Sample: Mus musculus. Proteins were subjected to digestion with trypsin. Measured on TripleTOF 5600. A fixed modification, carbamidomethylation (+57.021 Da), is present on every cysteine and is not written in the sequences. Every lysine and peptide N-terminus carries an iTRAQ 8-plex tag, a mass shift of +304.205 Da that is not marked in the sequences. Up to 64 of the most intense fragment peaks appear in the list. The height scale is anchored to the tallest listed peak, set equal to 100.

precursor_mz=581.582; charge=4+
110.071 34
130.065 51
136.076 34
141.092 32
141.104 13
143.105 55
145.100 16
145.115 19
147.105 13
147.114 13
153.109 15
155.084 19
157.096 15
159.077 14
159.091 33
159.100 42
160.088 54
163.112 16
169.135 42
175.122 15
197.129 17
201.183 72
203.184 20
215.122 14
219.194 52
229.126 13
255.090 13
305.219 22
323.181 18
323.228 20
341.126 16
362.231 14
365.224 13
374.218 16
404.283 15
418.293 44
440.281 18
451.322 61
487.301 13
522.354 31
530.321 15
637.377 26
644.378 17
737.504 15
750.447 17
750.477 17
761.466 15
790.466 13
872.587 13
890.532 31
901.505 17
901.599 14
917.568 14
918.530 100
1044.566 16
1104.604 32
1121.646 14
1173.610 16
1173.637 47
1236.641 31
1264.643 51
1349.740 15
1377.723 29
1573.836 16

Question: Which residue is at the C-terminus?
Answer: Lysine, K.

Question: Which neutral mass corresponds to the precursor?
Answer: 2322.299 Da. Working: subtract the proton mass 1.00728 from the m/z, then multiply by 4.

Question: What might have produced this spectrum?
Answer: RNTLEWCLPVIDAK
Reliability: 0.99

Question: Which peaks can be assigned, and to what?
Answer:
159.091,Imm-W
451.322,y1
522.354,y2
637.377,y3
750.477,y4
890.532,a5
901.505,b5-NH3
918.530,b5
1104.604,b6
1236.641,a7
1264.643,b7
1377.723,b8
1573.836,b10